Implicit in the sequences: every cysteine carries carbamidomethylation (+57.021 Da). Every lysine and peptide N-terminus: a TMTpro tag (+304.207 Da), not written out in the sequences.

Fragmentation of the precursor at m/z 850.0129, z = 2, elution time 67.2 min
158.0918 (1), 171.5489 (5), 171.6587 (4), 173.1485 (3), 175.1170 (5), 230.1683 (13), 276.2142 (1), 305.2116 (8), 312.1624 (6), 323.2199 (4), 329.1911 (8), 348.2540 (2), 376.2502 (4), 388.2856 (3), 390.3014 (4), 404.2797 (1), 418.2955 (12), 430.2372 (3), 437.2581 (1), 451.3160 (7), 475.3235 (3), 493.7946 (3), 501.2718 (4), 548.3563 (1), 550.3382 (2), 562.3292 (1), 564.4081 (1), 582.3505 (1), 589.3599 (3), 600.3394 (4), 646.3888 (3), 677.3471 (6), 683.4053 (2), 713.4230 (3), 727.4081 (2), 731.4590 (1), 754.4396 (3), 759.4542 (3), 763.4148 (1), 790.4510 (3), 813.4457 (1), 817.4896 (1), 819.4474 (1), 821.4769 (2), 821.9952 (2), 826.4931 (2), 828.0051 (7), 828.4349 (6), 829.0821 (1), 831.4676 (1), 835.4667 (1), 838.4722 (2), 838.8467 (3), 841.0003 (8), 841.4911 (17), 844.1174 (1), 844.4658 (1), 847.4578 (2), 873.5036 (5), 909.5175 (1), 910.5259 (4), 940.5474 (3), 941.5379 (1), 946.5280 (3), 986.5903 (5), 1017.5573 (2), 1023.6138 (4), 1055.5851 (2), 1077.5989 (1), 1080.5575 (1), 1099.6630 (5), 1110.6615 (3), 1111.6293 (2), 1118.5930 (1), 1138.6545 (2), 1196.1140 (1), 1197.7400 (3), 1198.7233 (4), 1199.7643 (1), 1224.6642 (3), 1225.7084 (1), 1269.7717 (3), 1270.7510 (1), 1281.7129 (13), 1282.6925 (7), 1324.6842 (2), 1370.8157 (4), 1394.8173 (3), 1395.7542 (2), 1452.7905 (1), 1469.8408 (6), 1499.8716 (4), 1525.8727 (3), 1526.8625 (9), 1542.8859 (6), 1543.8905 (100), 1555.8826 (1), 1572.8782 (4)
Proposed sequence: LGNGINIIVATPGR
Confidence: 90%
Molecular formula: C69[13C]7H132N20[15N]2O21
Matched intensity: 31%
Cleavages seen: 10 of 13
Protein match: ATP-dependent RNA helicase DDX18 (DDX18, Q9NVP1)
Precursor neutral mass: 1698.011 Da
Order not fixed by the main ion series: G2-N3, G4-I5, P12-G13
Fragment matches: 841.4911 prec-NH3 2+; 1281.7129 y13; 418.2955 b1; 305.2116 cleaved tag; 841.0003 prec-H2O 2+; 329.1911 y3; 312.1624 y3-NH3; 873.5036 b6; 986.5903 b7; 1099.6630 b8; 175.1170 y1; 501.2718 y5; 1198.7233 b9; 600.3394 y6; 390.3014 a1; 1370.8157 b11; 759.4542 b5; 1110.6615 y11; 940.5474 y9; 430.2372 y4; 589.3599 b3; 1269.7717 b10; 713.4230 y7; 158.0918 y1-NH3

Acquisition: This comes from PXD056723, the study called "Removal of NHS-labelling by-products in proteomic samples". The study's record names Homo sapiens and Bos taurus. Proteolysis was carried out with trypsin. Run on Orbitrap Ascend, fragmented with HCD.